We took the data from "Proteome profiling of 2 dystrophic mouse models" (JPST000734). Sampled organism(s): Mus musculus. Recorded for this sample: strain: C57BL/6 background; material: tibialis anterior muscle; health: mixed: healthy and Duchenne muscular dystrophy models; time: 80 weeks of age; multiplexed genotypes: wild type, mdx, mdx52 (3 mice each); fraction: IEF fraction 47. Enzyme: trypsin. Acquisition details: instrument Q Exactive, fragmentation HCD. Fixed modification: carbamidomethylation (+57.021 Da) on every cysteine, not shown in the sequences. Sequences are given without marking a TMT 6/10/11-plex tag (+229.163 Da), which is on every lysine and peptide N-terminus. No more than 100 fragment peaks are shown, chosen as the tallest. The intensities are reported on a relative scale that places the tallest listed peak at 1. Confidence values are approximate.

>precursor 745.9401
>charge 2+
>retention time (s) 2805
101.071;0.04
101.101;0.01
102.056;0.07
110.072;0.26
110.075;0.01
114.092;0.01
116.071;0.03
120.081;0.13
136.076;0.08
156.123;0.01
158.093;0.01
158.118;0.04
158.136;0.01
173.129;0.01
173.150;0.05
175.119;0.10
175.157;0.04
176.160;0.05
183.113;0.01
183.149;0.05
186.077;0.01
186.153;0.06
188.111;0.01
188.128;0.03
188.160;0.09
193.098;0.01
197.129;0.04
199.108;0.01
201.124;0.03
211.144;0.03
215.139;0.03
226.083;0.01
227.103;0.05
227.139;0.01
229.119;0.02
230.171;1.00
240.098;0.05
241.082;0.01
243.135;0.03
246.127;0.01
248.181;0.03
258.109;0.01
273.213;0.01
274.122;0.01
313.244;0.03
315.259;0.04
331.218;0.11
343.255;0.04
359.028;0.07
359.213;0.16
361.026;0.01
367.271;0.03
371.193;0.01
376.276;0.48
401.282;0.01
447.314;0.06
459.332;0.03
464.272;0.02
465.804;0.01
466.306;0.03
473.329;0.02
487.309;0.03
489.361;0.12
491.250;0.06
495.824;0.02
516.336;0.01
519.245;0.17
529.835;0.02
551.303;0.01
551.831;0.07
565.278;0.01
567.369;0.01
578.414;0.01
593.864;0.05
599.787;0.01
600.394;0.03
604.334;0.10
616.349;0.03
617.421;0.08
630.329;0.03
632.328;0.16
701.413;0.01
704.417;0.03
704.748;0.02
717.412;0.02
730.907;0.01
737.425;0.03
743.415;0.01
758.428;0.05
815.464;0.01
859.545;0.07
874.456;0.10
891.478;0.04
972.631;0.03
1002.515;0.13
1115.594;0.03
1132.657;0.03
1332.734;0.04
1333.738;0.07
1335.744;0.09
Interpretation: ECLLEQIK
How sure: almost certain, 98%
Modifications: only the fixed ones | Theoretical neutral mass: 1489.8580 Da
Peak labels:
intact tag: 230.171
y(1): 376.276
b(2): 519.245
b(1): 359.213
b(3): 632.328
b(6): 1002.515
y(2): 489.361
a(1): 331.218
b(5): 874.456
a(3): 604.334
y(3): 617.421
imm E: 102.056
y(5): 859.545
a(2): 491.250
imm Q: 101.071
y(3)-NH3: 600.394
prec-NH3²⁺: 737.425
b(7): 1115.594
y(7): 1132.657
y(6): 972.631
int(LEQ): 371.193